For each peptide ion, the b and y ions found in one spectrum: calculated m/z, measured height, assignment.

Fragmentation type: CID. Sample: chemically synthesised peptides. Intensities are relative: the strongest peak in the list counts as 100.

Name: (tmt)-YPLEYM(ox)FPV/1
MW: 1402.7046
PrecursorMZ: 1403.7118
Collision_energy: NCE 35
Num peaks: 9
393.234 2 b1
490.286 1 b2
603.370 7 b3
732.413 31 b4
895.476 31 b5
1011.486 31 y8
1042.512 38 b6
1189.580 100 b7
1286.633 4 b8

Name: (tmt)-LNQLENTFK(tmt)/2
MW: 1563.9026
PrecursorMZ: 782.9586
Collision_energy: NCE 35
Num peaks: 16
343.254 45 b1
376.276 54 y1
457.297 37 b2
523.344 49 y2
585.356 65 b3
624.392 33 y3
698.440 59 b4
738.435 100 y4
827.482 89 b5
867.477 53 y5
941.525 26 b6
980.561 50 y6
1042.573 25 b7
1108.620 27 y7
1189.641 37 b8
1222.663 63 y8

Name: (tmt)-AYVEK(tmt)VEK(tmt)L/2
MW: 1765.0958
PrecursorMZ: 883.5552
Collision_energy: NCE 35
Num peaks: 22
301.207 8 b1
464.271 15 b2
489.360 27 y2
525.323 3 b5^2+
537.868 13 y5^2+
563.339 13 b3
574.858 3 b6^2+
602.389 5 y6^2+
618.402 17 y3
639.379 13 b7^2+
651.924 7 y7^2+
692.382 18 b4
717.471 15 y4
733.455 27 y8^2+
818.008 100 b8^2+
1049.640 19 b5
1074.729 23 y5
1148.708 16 b6
1203.771 20 y6
1277.751 30 b7
1302.840 14 y7
1465.903 13 y8

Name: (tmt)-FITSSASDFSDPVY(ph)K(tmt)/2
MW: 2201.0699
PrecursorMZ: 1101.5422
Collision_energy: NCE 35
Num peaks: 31
376.276 12 y1
377.239 7 b1
490.323 8 b2
591.370 5 b3
619.305 7 y2
640.294 1 y8^2+
678.402 4 b4
718.374 3 y3
719.329 2 y10^2+
765.434 5 b5
815.427 100 y4
836.472 7 b6
856.885 2 y13^2+
923.504 6 b7
930.453 16 y5
1017.486 9 y6
1038.531 45 b8
1164.554 21 y7
1185.599 8 b9
1272.631 8 b10
1279.581 4 y8
1366.613 5 y9
1387.658 72 b11
1437.650 4 y10
1484.711 1 b12
1524.682 4 y11
1583.779 3 b13
1611.714 3 y12
1712.762 3 y13
1825.846 3 y14
1826.809 3 b14

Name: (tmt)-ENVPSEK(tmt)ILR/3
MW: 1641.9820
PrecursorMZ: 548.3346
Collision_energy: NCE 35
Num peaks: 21
175.119 16 y1
288.203 2 y2
359.213 12 b1
379.776 38 y4^2+
401.287 4 y3
444.297 4 y5^2+
473.256 29 b2
487.813 4 y6^2+
536.340 39 y7^2+
572.324 39 b3
585.874 14 y8^2+
621.858 71 b7^2+
642.896 34 y9^2+
669.377 4 b4
678.400 100 b8^2+
734.942 95 b9^2+
756.409 4 b5
758.545 4 y4
885.452 11 b6
887.588 2 y5
1071.672 14 y7

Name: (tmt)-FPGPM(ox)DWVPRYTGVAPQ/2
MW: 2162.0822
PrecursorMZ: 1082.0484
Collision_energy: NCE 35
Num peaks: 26
315.166 1 y3
377.239 28 b1
474.291 2 b2
531.313 4 b3
714.868 1 b10^2+
735.367 2 y7
775.401 3 b5
816.896 2 y14^2+
846.924 2 b12^2+
875.435 6 b13^2+
890.428 42 b6
891.468 14 y8
893.933 55 y16^2+
924.969 24 b14^2+
960.487 45 b15^2+
988.521 45 y9
1009.014 7 b16^2+
1087.589 5 y10
1175.576 15 b8
1273.669 100 y11
1388.696 4 y12
1632.784 2 y14
1689.805 2 y15
1786.858 34 y16
1848.930 2 b14
1919.968 5 b15

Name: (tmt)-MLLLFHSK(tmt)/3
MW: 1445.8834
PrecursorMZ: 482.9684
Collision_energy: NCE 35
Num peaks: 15
300.687 55 y3^2+
361.211 1 b1
374.221 16 y4^2+
376.276 22 y1
430.763 3 y5^2+
463.308 100 y2
474.295 6 b2
492.799 11 b6^2+
536.315 22 b7^2+
543.847 1 y7^2+
587.379 19 b3
600.367 29 y3
700.463 45 b4
747.435 2 y4
847.531 52 b5

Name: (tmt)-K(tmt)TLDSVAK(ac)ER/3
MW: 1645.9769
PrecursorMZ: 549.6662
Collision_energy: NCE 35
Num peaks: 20
175.119 4 y1
294.218 4 b1^2+
322.690 2 y5^2+
344.742 7 b2^2+
401.284 10 b3^2+
458.797 100 b4^2+
474.267 2 y3
502.313 15 b5^2+
530.785 2 y9^2+
545.304 2 y4
551.847 3 b6^2+
587.428 17 b1
644.373 4 y5
672.419 15 b8^2+
731.405 38 y6
736.940 24 b9^2+
846.432 8 y7
959.516 2 y8
1060.563 3 y9
1173.724 1 b7

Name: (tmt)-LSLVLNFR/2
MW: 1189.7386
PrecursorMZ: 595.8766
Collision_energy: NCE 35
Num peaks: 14
175.119 8 y1
322.187 9 y2
343.254 37 b1
430.286 24 b2
436.230 8 y3
543.370 46 b3
549.314 18 y4
642.439 89 b4
648.383 24 y5
755.523 57 b5
761.467 20 y6
848.499 100 y7
869.566 54 b6
1016.634 23 b7

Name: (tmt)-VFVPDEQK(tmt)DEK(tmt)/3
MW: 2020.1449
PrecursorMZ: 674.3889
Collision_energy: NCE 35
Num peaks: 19
329.239 13 b1
376.276 7 y1
476.307 18 b2
489.305 3 y4^2+
505.318 28 y2
553.335 20 y5^2+
575.375 28 b3
617.856 100 y6^2+
620.345 6 y3
701.411 5 b8^2+
723.896 57 y8^2+
758.924 41 b9^2+
773.430 14 y9^2+
787.455 37 b5
823.445 8 b10^2+
846.964 43 y10^2+
916.498 5 b6
1044.556 1 b7
1446.784 3 y8

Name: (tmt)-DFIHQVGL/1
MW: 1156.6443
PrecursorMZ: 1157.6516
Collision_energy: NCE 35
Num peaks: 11
345.197 12 b1
416.250 3 y4
492.266 32 b2
553.309 14 y5
605.350 57 b3
666.393 2 y6
742.409 49 b4
813.462 9 y7
870.467 100 b5
969.536 73 b6
1026.557 14 b7

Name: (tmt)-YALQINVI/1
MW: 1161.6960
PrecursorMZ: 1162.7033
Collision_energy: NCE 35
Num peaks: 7
393.234 5 b1
464.271 10 b2
577.355 17 b3
705.413 52 b4
818.497 47 b5
932.540 60 b6
1031.609 100 b7